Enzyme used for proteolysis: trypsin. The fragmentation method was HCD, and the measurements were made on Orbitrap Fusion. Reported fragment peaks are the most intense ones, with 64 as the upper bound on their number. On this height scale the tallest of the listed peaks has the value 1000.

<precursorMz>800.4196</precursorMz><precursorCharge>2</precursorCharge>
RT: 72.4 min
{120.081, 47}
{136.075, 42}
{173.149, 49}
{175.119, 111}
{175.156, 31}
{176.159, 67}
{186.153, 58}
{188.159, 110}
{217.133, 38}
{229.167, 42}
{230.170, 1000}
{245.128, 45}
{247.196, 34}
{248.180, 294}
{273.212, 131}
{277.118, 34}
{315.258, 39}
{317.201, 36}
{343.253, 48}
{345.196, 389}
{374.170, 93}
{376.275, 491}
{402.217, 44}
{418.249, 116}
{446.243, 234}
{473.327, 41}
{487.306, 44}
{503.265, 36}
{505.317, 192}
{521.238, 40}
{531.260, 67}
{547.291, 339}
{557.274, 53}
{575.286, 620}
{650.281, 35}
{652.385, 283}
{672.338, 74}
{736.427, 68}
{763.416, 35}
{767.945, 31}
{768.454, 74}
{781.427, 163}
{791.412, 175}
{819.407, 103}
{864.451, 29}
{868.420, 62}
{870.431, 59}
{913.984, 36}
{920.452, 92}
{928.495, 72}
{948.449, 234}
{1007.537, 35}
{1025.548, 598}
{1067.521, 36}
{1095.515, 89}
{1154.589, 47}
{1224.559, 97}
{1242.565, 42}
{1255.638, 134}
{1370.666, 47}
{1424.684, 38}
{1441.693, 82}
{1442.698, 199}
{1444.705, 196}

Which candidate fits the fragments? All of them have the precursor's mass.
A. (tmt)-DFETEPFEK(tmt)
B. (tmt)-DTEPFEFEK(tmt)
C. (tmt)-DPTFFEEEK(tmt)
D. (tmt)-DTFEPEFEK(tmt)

Select B ((tmt)-DTEPFEFEK(tmt)). In terms of matched b and y ions, the counts are 8 for A, 16 for B, 7 for C and 13 for D.

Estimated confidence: firm
Fragment annotation: tag ion (230.170), b(3) (575.286), y(6) (1025.548), y(1) (376.275), b(1) (345.196), a(3) (547.291), y(3) (652.385), b(2) (446.243), b(6) (948.449), y(2) (505.317), precursor-H2O²⁺ (791.412), y(4) (781.427), y(8) (1255.638), a(2) (418.249), b(5) (819.407), b(8) (1224.559), internal EPF (374.170), a(6) (920.452), b(7) (1095.515), b(4) (672.338), y(5) (928.495), b(3)-H2O (557.274), Imm-F (120.081), y(7) (1154.589), internal PF (245.128), y(2)-H2O (487.306), internal PFEF (521.238), internal PF-CO (217.133), a(7) (1067.521), a(1) (317.201), y(4)-H2O (763.416), y(6)-H2O (1007.537), internal PFEFE (650.281), internal FE (277.118)